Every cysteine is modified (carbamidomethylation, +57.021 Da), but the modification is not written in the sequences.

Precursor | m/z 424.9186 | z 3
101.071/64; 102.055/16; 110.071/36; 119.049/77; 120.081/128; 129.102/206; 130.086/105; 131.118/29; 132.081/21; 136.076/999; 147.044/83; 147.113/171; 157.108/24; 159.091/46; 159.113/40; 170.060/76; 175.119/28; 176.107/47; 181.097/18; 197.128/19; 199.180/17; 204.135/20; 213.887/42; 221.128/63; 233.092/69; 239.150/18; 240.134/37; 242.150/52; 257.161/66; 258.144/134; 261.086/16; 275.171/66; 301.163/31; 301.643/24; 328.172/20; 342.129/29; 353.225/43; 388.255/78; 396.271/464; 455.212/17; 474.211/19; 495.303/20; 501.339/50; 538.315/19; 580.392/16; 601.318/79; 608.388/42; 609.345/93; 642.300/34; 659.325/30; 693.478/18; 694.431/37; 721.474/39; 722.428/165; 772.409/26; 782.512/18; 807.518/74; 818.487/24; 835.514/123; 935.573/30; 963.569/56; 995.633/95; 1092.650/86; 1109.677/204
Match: YNGRPAIILQK
P(correct): 0.99
Modifications: none | Calculated monoisotopic mass: 1271.7350 Da | Matched intensity: 51% | Backbone bonds with an ion: 8 of 10 | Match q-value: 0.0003 | Order not fixed by the main ion series: G3-R4, P5-A6
Annotation:
| m/z | ion |
|---|---|
| 147.113 | y1 |
| 275.171 | y2 |
| 388.255 | y3 |
| 501.339 | y4 |
| 782.512 | y7 |
| 995.633 | y9 |
| 1109.677 | y10 |
| 659.325 | b6 |
| 772.409 | b7 |
| 129.102 | y1-H2O |
| 130.086 | y1-NH3 |
| 257.161 | y2-H2O |
| 258.144 | y2-NH3 |
| 1092.650 | y10-NH3 |
| 261.086 | b2-NH3 |
| 474.211 | b4-NH3 |
| 642.300 | b6-NH3 |
| 242.150 | internal LQ |
| 328.172 | internal NGR |
| 101.071 | immonium Q |
| 136.076 | immonium Y |

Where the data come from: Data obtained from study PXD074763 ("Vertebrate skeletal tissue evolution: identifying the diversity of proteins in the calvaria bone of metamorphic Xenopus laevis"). The sample was prepared from Xenopus laevis. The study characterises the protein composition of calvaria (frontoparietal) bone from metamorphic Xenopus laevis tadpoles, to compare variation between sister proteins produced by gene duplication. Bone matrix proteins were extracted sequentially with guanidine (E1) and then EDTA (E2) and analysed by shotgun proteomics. Sample conditions: material: calvaria bone (frontoparietal); time: stage NF60 (metamorphic tadpole). The enzyme used for digestion was trypsin. Source instrument: Q Exactive HF-X. Charge deconvolution was applied to those fragments whose charge was readable.